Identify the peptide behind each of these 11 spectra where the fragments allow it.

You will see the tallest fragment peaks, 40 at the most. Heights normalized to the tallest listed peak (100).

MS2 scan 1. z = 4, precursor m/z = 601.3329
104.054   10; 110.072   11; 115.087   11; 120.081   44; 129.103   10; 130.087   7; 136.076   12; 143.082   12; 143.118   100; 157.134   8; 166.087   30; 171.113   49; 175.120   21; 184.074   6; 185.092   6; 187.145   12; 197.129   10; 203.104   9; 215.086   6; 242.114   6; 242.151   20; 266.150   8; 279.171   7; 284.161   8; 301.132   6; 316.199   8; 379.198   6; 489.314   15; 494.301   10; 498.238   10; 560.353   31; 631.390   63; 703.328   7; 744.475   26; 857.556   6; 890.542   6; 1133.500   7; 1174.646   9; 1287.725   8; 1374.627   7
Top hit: AVAAVSMLAHYLSDDLLAASVKR selected as M+1 90%
Modified residues: none
Monoisotopic mass: 2400.2835 Da
Backbone bonds with an ion: 10 of 22
Protein match: Cullin binding protein CanA (NCU08875, V5IKW9)
Neutral mass: 2401.302 Da (M+1 peak)
Explained peaks: 104.05 is imm. M, 110.07 is imm. H, 115.09 is int. AA-CO, 136.08 is imm. Y, 143.08 is int. AA, 143.12 is a2, 171.11 is b2, 175.12 is y1, 242.15 is b3, 301.13 is int. HY, 316.20 is y6²⁺, 489.31 is y4, 560.35 is y5, 631.39 is y6, 744.48 is y7, 857.56 is y8, 1174.65 is y11, 1287.73 is y12

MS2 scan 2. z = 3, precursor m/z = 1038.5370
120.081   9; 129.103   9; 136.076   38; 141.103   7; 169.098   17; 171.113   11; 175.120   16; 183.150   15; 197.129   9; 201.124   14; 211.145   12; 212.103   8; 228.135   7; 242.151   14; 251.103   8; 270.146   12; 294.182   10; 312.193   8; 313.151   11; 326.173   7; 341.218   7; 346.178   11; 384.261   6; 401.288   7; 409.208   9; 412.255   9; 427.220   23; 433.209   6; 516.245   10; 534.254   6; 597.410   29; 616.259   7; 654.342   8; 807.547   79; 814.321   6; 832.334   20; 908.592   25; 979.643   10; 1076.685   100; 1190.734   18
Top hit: LSYSTPSQSTDTDPLTDLNPATPLPVLIR selected as M+1 85%; or something else 15%
Modified residues: none
Monoisotopic mass: 3111.5976 Da
Backbone bonds with an ion: 8 of 28
Protein match: Signal recognition particle subunit SRP14 (NCU02405, Q7S479)
Neutral mass: 3112.589 Da (M+1 peak)
Explained peaks: 136.08 is imm. Y, 141.10 is int. PA-CO, 169.10 is int. PA, 175.12 is y1, 183.15 is int. PL-CO, 197.13 is int. PV, 201.12 is b2, 211.15 is int. PL, 212.10 is int. NP, 228.14 is int. LN, 251.10 is int. SY, 270.15 is int. PAT, 294.18 is int. PLT-H2O, 312.19 is int. PLT, 313.15 is int. PSQ, 326.17 is int. DPL, 346.18 is b3-H2O, 384.26 is y3-NH3, 401.29 is y3, 427.22 is int. TDPL, 433.21 is b4-H2O, 534.25 is b5-H2O, 597.41 is y5, 616.26 is int. PSQSTD, 807.55 is y7, 908.59 is y8, 1076.69 is y10, 1190.73 is y11

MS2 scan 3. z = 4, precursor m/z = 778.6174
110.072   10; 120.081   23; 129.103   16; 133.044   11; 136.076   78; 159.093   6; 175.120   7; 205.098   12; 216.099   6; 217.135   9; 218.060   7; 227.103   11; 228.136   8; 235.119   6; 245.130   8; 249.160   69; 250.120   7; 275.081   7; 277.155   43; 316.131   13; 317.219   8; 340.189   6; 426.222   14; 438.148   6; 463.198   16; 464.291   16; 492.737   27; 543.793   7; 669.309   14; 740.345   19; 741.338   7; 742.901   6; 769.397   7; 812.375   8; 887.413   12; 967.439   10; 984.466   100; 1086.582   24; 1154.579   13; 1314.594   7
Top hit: IYINTDKPEIATC[+57.0215]NYC[+57.0215]GLPFANEHNR selected as M+1 80%; or IYIN[+0.9840]TDKPEIATC[+57.0215]NYC[+57.0215]GLPFANEHNR 5%; or IYINTDKPEIATC[+57.0215]N[+0.9840]YC[+57.0215]GLPFANEHNR 5%
The extra dalton could be deamidation or an isotope peak.
Protein match: NADH:ubiquinone oxidoreductase 18.4kD subunit (nuo18.4, Q7RWU3)
Neutral mass: 3110.440 Da (M+1 peak)
Explained peaks, taking the likeliest candidate: 110.07 is imm. H, 120.08 is imm. F, 133.04 is imm. C(cam), 136.08 is imm. Y, 175.12 is y1, 216.10 is int. NT, 217.14 is int. PF-CO, 218.06 is int. C[+57.0215]G, 227.10 is int. PE, 228.14 is int. IN, 245.13 is int. PF, 249.16 is a2, 275.08 is int. C[+57.0215]N, 277.16 is b2, 340.19 is int. PEI, 426.22 is y3, 438.15 is int. C[+57.0215]NY, 492.74 is y8²⁺, 669.31 is y5, 740.35 is y6, 887.41 is y7, 967.44 is y8-NH3, 984.47 is y8, 1154.58 is y10, 1314.59 is y11

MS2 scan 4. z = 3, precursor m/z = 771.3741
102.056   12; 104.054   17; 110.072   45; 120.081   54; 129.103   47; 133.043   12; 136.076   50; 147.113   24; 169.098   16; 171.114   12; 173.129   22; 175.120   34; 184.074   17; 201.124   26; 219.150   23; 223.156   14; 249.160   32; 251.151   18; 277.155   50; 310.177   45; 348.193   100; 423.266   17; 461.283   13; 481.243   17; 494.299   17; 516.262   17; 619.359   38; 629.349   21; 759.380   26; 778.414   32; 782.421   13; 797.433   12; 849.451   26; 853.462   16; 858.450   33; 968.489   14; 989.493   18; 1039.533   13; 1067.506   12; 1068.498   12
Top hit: RPDLYNVMAEC[+57.0215]IAPSIYGNK selected as M+1 90%
Modified residues: carbamidomethylation on C11
Monoisotopic mass: 2310.1137 Da
Backbone bonds with an ion: 7 of 19
Protein match: DNA replication licensing factor MCM5 (NCU01171, Q1K862)
Neutral mass: 2311.100 Da (M+1 peak)
Explained peaks: 102.06 is imm. E, 104.05 is imm. M, 129.10 is y1-H2O, 133.04 is imm. C(cam), 136.08 is imm. Y, 147.11 is y1, 481.24 is y4, 759.38 is b6, 778.41 is y7, 849.45 is y8, 858.45 is b7, 989.49 is b8

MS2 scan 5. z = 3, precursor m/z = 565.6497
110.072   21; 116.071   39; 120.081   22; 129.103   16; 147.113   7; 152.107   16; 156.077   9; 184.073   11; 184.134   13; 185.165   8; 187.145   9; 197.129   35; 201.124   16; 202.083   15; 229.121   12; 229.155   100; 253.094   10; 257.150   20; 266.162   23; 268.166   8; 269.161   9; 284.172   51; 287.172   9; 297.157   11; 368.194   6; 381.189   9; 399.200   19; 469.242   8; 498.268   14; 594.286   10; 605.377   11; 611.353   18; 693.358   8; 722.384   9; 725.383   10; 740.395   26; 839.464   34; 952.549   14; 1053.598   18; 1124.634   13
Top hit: LE[+14.0157]GGSLATIVEIVDHK 90%
Modified residues: methylation on E2
Monoisotopic mass: 1693.9251 Da
Backbone bonds with an ion: 11 of 15
Protein match: Ribosomal protein L14 (NCU00634, Q7SI18)
Neutral mass: 1693.927 Da
Explained peaks: 110.07 is imm. H, 129.10 is y1-H2O, 147.11 is y1, 184.07 is int. GGS-H2O, 201.12 is int. SL, 202.08 is int. GGS, 229.12 is int. VE, 229.16 is a2, 253.09 is int. DH, 257.15 is b2, 266.16 is y2-H2O, 284.17 is y2, 381.19 is y3-H2O, 399.20 is y3, 498.27 is y4, 611.35 is y5, 722.38 is y6-H2O, 725.38 is b8-H2O, 740.40 is y6, 839.46 is y7, 952.55 is y8, 1053.60 is y9, 1124.63 is y10

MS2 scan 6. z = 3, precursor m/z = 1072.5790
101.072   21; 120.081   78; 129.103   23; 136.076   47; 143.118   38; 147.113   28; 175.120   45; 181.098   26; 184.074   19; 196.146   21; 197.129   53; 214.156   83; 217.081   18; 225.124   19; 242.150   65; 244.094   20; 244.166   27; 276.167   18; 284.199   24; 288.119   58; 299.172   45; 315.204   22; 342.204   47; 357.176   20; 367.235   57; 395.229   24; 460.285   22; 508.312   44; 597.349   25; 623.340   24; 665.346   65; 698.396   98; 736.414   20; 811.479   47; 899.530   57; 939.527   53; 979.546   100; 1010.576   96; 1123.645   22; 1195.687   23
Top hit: QLGLLDILDQALQNGPSEDAIAQITHAITR selected as M+1 70%; or QLGLLDILDQALQN[+0.9840]GPSEDAIAQITHAITR 15%; or something else 15%
The extra dalton could be deamidation or an isotope peak.
Protein match: General negative regulator of transcription subunit 1 (NCU04766, Q7S687)
Neutral mass: 3214.715 Da (M+1 peak)
Explained peaks, taking the likeliest candidate: 101.07 is a1, 175.12 is y1, 214.16 is a2, 217.08 is int. SE, 225.12 is b2-NH3, 242.15 is b2, 244.09 is int. DQ, 276.17 is y2, 284.20 is int. LGL, 299.17 is b3, 342.20 is int. LLD, 357.18 is int. LDQ, 395.23 is b4-NH3, 460.29 is y4, 508.31 is b5-NH3, 597.35 is y5, 623.34 is b6-NH3, 698.40 is y6, 811.48 is y7, 1010.58 is y9

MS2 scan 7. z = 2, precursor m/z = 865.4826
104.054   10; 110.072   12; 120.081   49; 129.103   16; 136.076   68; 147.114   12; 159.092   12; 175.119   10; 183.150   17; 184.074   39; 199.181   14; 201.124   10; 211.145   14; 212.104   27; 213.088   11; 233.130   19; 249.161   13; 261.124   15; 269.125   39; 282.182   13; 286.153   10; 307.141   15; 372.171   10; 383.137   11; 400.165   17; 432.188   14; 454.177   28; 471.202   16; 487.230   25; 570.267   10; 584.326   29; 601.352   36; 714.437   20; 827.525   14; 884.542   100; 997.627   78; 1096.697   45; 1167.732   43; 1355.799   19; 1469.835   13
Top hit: YPNGMAVLGLLPLAMR[+14.0157] 30%; or something else 70%
Neutral mass: 1728.951 Da
Explained peaks: 104.05 is imm. M, 136.08 is imm. Y, 183.15 is int. LP-CO, 211.15 is int. LP, 212.10 is int. PN, 233.13 is a2, 261.12 is b2, 269.13 is int. PNG, 282.18 is int. PLA, 400.17 is int. PNGM, 432.19 is b4, 471.20 is int. PNGMA, 584.33 is y5-NH3, 601.35 is y5, 714.44 is y6, 827.53 is y7, 884.54 is y8, 997.63 is y9, 1096.70 is y10, 1167.73 is y11, 1355.80 is y13, 1469.84 is y14

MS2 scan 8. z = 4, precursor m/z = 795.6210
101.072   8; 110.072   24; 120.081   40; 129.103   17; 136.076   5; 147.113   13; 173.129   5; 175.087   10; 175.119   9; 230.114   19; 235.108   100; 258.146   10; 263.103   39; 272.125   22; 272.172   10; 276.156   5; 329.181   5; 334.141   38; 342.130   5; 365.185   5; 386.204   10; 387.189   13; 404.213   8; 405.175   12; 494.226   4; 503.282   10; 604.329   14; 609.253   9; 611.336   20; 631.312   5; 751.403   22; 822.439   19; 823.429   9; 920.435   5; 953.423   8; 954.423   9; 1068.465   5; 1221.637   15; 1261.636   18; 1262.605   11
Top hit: DFAAVDPTHNHASAHPEDADGTVAFTVQEK selected as M+2 85%; or something else 15%
Modified residues: none
Monoisotopic mass: 3176.4435 Da
Backbone bonds with an ion: 12 of 29
Protein match: Chaperone dnaK (NCU00692, Q7SHW2)
Neutral mass: 3178.455 Da (M+2 peak)
Explained peaks: 101.07 is imm. Q, 110.07 is imm. H, 120.08 is imm. F, 129.10 is y1-H2O, 147.11 is y1, 230.11 is int. ASA, 235.11 is a2, 258.15 is y2-H2O, 263.10 is b2, 276.16 is y2, 329.18 is int. TVQ, 334.14 is b3, 342.13 is int. PED, 386.20 is y3-H2O, 387.19 is y3-NH3, 404.21 is y3, 405.18 is b4, 503.28 is y4, 604.33 is y5, 751.40 is y6, 822.44 is y7, 954.42 is b9, 1068.47 is b10

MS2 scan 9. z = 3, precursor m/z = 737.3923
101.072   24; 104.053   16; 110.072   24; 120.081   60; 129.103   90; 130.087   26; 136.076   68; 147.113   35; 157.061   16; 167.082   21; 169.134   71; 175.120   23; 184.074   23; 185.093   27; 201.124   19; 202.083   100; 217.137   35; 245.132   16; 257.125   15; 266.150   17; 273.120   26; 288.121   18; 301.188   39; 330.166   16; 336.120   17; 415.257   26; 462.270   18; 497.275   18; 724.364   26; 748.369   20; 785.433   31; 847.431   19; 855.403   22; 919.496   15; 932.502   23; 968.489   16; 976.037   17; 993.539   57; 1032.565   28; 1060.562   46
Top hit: SNATTADLSEILPHEIEAAVK selected as M+1 60%; or something else 40%
Neutral mass: 2209.155 Da (M+1 peak)
Explained peaks: 110.07 is imm. H, 129.10 is y1-H2O, 130.09 is y1-NH3, 147.11 is y1, 184.07 is b2-H2O, 202.08 is b2, 273.12 is b3, 288.12 is int. TAD, 330.17 is int. LSE, 497.28 is y9²⁺, 993.54 is y9

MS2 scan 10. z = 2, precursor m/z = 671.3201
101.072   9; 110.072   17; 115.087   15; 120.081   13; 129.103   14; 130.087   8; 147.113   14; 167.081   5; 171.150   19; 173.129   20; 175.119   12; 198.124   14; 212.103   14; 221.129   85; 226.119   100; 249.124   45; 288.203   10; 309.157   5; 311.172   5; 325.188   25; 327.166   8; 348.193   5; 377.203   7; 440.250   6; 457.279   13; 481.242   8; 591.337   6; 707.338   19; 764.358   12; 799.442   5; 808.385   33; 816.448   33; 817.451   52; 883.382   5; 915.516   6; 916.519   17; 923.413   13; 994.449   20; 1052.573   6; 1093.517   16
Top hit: TFVADTPEYE[+14.0157]R 85%; or something else 15%
Modified residues: methylation on E10
Monoisotopic mass: 1340.6248 Da
Backbone bonds with an ion: 7 of 10
Protein match: Large ribosomal subunit protein uL10 (p0, Q96TJ5)
Neutral mass: 1340.626 Da
Explained peaks: 120.08 is imm. F, 175.12 is y1, 221.13 is a2, 249.12 is b2, 348.19 is b3, 481.24 is y3, 707.34 is y5, 808.39 is y6, 923.41 is y7, 994.45 is y8, 1093.52 is y9

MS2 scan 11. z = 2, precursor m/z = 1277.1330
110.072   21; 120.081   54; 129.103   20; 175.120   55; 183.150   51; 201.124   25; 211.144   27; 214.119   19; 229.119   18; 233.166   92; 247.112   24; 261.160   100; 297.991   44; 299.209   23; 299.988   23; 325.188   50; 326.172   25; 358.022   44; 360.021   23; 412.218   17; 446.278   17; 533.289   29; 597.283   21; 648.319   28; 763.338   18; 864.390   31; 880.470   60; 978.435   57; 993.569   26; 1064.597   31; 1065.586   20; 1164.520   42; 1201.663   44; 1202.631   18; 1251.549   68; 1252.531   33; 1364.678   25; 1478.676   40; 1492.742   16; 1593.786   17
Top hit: DLPINSSTMTQYHAIGLLYQMR selected as M+1 75%; or DLPIN[+0.9840]SSTMTQYHAIGLLYQMR 5%; or something else 20%
The extra dalton could be deamidation or an isotope peak.
Protein match: Coatomer subunit gamma (NCU01992, Q7SFN9)
Neutral mass: 2552.251 Da (M+1 peak)
Explained peaks, taking the likeliest candidate: 110.07 is imm. H, 175.12 is y1, 201.12 is a2, 229.12 is b2, 325.19 is int. PIN, 326.17 is b3, 412.22 is int. PINS, 597.28 is y4, 880.47 is y7, 993.57 is y8, 1064.60 is y9, 1201.66 is y10

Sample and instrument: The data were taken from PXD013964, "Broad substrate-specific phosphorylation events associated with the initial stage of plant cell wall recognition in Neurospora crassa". The sample comes from Neurospora crassa. Recorded for this sample: strain: FGSC 2489; genotype: wild type; medium: Vogel's salts, pre-grown on 2% sucrose; treatment: cellobiose; dose: 0.5%; time: 2 minute. Digestion: trypsin. Note that the instrument was Q Exactive.